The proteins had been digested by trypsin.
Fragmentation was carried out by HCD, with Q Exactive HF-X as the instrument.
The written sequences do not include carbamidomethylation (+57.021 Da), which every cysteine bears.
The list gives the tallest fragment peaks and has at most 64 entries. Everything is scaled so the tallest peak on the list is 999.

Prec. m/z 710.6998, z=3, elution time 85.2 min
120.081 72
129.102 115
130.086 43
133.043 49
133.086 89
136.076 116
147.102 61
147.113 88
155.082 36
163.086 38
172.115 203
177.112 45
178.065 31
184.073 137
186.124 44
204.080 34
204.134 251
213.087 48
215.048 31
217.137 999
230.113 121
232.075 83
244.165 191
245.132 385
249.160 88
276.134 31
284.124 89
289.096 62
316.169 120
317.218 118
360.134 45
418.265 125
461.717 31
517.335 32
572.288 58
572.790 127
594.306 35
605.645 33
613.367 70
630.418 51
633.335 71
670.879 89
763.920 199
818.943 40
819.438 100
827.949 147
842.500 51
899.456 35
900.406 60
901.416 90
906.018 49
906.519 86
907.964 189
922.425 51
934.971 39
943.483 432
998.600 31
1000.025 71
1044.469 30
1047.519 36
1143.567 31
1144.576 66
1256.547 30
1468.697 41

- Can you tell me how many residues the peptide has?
  Residues: 18.

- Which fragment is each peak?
  217.137: a2, 943.483: y16^2+, 245.132: b2, 204.134: y2, 763.920: y13^2+, 907.964: y15^2+, 827.949: y14^2+, 418.265: y4, 316.169: b3, 317.218: y3, 129.102: y1-H2O, 819.438: y14-NH3^2+, 670.879: y12^2+, 147.113: y1, 232.075: int(AC), 1000.025: y17^2+, 613.367: y11^2+, 289.096: int(CQ), 842.500: y8, 630.418: y6, 133.043: imm(C(cam)), 213.087: int(PD), 360.134: int(ACQ), 186.124: y2-H2O, 130.086: y1-NH3, 818.943: y14-H2O^2+, 934.971: y16-NH3^2+, 899.456: y15-NH3^2+, 204.080: int(AC-CO), 605.645: y15^3+, 517.335: y5, 998.600: y9

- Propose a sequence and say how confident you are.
  MLACQWDNIRPDIVTLGK, 99%